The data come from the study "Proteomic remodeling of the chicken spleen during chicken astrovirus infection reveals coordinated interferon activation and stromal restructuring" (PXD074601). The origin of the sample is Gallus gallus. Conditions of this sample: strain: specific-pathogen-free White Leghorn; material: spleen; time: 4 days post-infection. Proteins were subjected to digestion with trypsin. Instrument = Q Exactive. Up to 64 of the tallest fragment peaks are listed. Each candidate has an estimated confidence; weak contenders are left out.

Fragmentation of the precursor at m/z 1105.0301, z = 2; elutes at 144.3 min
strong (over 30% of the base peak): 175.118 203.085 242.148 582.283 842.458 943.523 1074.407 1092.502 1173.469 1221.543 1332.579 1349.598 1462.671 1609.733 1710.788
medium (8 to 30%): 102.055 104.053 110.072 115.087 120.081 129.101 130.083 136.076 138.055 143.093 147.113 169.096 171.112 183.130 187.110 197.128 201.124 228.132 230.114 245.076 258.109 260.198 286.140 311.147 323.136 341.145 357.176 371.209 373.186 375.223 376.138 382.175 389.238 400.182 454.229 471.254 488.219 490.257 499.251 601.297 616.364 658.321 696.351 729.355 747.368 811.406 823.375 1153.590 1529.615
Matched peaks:
147.113	y1 +K
260.198	y2 +L
389.238	y3 +E
616.364	y5 +NL
842.458	y7 +PE
943.523	y8 +T
1092.502	y9 +C(mmts)
1221.543	y10 +E
1349.598	y11 +Q
1462.671	y12 +I
1609.733	y13 +F
1710.788	y14 +T
242.148	b3 +AAV
499.251	b6 +EGA
747.368	b8 +TF
129.101	y1-H2O
1332.579	y11-NH3
582.283	b7-H2O
729.355	b8-H2O
115.087	a2
471.254	a6
171.112	internal AV
228.132	internal NL
230.114	internal GAT
258.109	internal QE
286.140	internal VEG
323.136	internal PEN-H2O
341.145	internal PEN
357.176	internal ENL
454.229	internal PENL
696.351	internal PENLEL
102.055	immonium E
120.081	immonium F
Match: AAVEGATFIQEC(mmts)TPENLELK (99%)
PTMs: methylthio (MMTS) blocking on C12 | Elemental formula: C95H153N23O33S2 | Calculated monoisotopic mass: 2208.0443 Da | Backbone bonds with an ion: 13 of 19 | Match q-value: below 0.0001